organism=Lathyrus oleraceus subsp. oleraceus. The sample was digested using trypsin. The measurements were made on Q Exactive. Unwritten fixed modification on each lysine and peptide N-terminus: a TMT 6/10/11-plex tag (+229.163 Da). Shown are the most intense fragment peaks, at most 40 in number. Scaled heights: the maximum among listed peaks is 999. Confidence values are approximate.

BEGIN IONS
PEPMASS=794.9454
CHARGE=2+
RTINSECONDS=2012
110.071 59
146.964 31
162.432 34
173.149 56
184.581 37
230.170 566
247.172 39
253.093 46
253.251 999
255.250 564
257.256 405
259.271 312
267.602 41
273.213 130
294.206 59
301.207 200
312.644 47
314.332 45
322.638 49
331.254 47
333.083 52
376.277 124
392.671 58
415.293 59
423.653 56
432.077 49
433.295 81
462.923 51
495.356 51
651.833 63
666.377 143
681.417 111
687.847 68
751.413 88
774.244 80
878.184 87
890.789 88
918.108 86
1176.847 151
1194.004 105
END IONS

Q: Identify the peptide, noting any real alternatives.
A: AIHDQNFTGK, probability 0.99

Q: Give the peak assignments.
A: y1 at 376.277; y2 at 433.295; y4 at 681.417; b1 at 301.207; b4 at 666.377; a1 at 273.213; imm. H at 110.071; cleaved tag at 230.170

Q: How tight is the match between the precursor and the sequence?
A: With a calculated m/z of 794.9460, the error comes to -0.8 ppm.

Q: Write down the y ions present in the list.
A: y1, y2 and y4.